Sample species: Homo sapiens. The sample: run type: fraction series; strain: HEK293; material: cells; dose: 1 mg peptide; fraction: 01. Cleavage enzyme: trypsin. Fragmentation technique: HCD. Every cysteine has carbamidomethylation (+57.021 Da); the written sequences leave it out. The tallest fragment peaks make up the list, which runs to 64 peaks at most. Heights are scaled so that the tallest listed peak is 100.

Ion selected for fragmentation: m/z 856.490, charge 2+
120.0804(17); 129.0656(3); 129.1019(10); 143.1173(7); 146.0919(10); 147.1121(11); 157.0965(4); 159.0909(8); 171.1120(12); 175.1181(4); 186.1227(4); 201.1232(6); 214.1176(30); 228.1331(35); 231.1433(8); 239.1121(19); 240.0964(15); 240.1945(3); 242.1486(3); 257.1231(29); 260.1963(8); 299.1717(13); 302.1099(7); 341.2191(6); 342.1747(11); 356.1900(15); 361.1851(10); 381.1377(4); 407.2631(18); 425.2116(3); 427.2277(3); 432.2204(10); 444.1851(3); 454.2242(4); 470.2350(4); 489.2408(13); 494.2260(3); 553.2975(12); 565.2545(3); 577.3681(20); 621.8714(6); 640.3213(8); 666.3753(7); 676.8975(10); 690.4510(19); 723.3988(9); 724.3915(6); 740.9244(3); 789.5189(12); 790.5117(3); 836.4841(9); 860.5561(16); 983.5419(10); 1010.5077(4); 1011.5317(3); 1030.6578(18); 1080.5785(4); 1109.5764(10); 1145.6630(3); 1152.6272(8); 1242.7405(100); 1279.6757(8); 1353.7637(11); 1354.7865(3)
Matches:
1. [+43.0058]-AVQQPDGLAVLGIFLK (confidence 99%)
Modifications: carbamylation on the N-terminus; Monoisotopic mass: 1710.9669 Da; Intensity explained: 65%; Bonds covered: 11 of 15
Matched peaks:
y12: 1242.7405
int. VQ: 228.1331
b2: 214.1176
int. QQ: 257.1231
y5: 577.3681
y6: 690.4510
y10: 1030.6578
y3: 407.2631
Imm-F: 120.0804
y8: 860.5561
int. VQQ: 356.1900
y7: 789.5189
int. PDGLAV: 553.2975
int. GL: 171.1120
y1: 147.1121
y13-NH3: 1353.7637
b3: 342.1747
y1-H2O: 129.1019
y13-H2O^2: 676.8975
y2: 260.1963
int. GL-CO: 143.1173
y12^2: 621.8714
int. GLAV: 341.2191
int. PDGLA: 454.2242
b4: 470.2350
a2: 186.1227
y14-H2O^2: 740.9244
int. GLA: 242.1486